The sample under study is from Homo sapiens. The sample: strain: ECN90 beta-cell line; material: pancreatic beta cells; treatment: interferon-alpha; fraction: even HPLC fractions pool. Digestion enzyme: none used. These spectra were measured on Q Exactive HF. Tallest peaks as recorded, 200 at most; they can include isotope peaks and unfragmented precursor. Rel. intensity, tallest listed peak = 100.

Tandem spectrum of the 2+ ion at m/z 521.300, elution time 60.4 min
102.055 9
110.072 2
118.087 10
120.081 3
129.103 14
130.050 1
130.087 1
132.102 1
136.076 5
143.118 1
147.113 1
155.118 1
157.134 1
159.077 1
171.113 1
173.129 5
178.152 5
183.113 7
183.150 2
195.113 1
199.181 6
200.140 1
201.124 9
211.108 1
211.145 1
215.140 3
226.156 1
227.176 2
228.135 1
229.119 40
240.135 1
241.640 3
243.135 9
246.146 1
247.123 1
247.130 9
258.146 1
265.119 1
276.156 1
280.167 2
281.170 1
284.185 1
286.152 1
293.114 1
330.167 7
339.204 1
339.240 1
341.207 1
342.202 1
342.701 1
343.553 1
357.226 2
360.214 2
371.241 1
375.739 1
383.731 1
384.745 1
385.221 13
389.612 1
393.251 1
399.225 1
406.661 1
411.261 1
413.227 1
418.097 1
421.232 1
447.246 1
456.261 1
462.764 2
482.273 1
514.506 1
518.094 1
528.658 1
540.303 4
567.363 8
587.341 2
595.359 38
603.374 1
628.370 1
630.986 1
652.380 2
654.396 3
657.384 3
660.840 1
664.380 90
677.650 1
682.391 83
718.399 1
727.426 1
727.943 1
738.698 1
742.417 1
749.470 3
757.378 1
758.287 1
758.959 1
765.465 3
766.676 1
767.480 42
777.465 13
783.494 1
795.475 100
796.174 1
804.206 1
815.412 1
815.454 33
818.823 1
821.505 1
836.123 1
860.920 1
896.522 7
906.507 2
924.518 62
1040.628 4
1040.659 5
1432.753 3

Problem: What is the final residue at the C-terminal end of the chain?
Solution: Valine [V].

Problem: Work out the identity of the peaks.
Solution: imm(E) = 102.06 | y(1)+ = 118.09 | int(IS-CO) = 173.13 | int(IS-H2O) = 183.11 | int(PI-CO) = 183.15 | int(IS) = 201.12 | int(PI) = 211.15 | int(LE-CO) = 215.14 | y(2)-H2O+ = 229.12 | b(4)++ = 241.64 | int(LE) = 243.14 | y(2)+ = 247.13 | b(2)+ = 286.15 | int(SLE) = 330.17 | y(3)-H2O+ = 342.20 | a(3)+ = 357.23 | y(3)+ = 360.21 | b(3)+ = 385.22 | int(PISL) = 411.26 | y(4)+ = 447.25 | b(8)++ = 462.76 | b(4)+ = 482.27 | int(PISLE) = 540.30 | a(5)+ = 567.36 | b(5)+ = 595.36 | a(6)+ = 654.40 | y(6)+ = 657.38 | b(6)-H2O+ = 664.38 | b(6)+ = 682.39 | a(7)+ = 767.48 | b(7)-H2O+ = 777.47 | b(7)+ = 795.48 | a(8)+ = 896.52 | b(8)-H2O+ = 906.51 | b(8)+ = 924.52

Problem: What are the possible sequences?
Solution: REVPISLEV
Assignment confidence: near certain

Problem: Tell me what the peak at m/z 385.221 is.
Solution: m/z 385.221 corresponds to b(3)+, i.e. the first 3 residues (REV), charge 1+.

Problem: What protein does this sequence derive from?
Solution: Synemin (SYNM, O15061), residues 575 to 583.

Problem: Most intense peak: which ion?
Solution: You are looking at b(7)+ at m/z 795.475, which corresponds to the first 7 residues (REVPISL), charge 1+.

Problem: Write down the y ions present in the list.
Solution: y1, y2, y3, y4 and y6.